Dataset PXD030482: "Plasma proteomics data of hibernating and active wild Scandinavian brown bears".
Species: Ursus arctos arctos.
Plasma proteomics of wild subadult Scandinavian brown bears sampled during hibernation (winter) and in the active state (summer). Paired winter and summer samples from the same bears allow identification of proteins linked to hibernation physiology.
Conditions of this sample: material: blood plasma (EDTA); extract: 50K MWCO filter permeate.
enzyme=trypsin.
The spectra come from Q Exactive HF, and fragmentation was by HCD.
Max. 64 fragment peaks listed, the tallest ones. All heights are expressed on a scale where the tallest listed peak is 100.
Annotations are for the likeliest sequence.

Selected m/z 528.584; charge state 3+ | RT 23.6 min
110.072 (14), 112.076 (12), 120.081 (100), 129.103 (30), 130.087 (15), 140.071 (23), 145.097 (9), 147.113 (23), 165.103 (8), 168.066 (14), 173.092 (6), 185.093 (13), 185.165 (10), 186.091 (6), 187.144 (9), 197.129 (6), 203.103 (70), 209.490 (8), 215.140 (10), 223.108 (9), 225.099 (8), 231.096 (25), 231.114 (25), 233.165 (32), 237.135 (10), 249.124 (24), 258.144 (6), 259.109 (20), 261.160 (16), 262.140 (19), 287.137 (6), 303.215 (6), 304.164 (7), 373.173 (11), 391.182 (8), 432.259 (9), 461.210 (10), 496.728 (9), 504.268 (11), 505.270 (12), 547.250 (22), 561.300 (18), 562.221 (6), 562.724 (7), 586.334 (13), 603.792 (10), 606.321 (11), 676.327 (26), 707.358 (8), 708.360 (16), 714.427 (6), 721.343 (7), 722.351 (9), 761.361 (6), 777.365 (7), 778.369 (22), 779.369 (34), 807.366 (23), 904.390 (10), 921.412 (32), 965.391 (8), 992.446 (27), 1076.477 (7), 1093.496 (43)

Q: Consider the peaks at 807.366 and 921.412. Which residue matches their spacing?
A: The distance between the peaks is 114.046, which fits the residue mass of asparagine (N), 114.043.

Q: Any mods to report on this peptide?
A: No.

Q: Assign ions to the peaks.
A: 120.081 is imm F, 203.103 is a2, 1093.496 is y9, 233.165 is internal FL-CO, 921.412 is y7, 129.103 is y1-H2O, 992.446 is y8, 676.327 is y5, 231.096 is b2, 147.113 is y1, 807.366 is y6, 547.250 is y9++, 561.300 is y4, 261.160 is internal FL, 130.087 is y1-NH3, 603.792 is y10++, 461.210 is y7++, 215.140 is internal LT, 904.390 is y7-NH3, 496.728 is y8++, 145.097 is internal TA-CO, 432.259 is y3, 187.144 is internal LT-CO, 1076.477 is y9-NH3, 303.215 is y2, 173.092 is internal TA, 287.137 is internal TAN, 197.129 is internal LT-H2O

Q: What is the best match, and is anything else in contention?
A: TEFLTANMDEERK
P(correct): 99%
Alternative assignments: n/a

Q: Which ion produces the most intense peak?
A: The identity of the m/z 120.081 peak is imm F: the immonium ion of phenylalanine.

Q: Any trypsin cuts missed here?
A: No cut occurred after R12, so the count is 1.